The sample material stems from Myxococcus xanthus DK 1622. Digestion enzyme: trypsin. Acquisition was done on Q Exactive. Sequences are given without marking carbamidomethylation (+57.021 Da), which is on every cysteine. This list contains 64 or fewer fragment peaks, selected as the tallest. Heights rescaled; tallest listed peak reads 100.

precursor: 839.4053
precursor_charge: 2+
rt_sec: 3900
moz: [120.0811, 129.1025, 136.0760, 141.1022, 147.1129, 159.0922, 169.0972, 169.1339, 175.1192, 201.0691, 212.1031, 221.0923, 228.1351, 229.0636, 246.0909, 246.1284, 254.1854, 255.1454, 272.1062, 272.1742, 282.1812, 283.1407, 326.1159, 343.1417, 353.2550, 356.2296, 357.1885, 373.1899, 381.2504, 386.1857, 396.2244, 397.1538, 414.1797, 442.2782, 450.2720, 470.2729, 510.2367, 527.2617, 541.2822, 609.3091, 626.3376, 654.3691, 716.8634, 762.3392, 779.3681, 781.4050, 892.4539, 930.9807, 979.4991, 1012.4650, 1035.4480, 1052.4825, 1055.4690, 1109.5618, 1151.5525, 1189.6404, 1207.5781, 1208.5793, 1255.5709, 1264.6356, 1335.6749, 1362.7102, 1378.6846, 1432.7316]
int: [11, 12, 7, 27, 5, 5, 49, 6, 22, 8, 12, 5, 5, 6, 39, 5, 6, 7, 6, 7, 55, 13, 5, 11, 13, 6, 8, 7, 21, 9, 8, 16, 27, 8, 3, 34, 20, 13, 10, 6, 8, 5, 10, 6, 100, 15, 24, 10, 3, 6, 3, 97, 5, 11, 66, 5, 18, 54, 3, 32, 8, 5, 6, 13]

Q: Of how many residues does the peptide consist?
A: Residue count: 14.

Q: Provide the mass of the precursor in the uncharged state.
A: 1676.796 Da, where the mass equals 2 times (m/z − 1.00728).

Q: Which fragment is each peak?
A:
ion	m/z
Y immonium	136.08
int. PA-CO	141.10
int. PA	169.10
y1	175.12
int. NP	212.10
b2-NH3	229.06
b2	246.09
int. PAL	282.18
int. NPA	283.14
b3-NH3	326.12
b3	343.14
int. LVC	373.19
int. PALV	381.25
a4	386.19
int. NPAL	396.22
b4-NH3	397.15
b4	414.18
b5-NH3	510.24
b5	527.26
int. PALVC	541.28
b6-NH3	609.31
b6	626.34
int. PALVCI	654.37
y12^2	716.86
y6-NH3	762.34
y6	779.37
y7	892.45
y8-NH3	1035.45
y8	1052.48
y9	1151.55
y10	1264.64
y11	1335.67
y12	1432.73

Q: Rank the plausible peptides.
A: MNPALVCIPTYNER
Confidence in the match: near certain, 98%
Other candidates: nothing close

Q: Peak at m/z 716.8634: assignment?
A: m/z 716.8634: y12^2, the last 12 residues (PALVCIPTYNER), charge 2+.

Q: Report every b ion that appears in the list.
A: b2, b3, b4, b5 and b6.

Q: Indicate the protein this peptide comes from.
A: Glycosyl transferase, group 2 family protein (MXAN_4719, Q1D392), residues 1 to 14.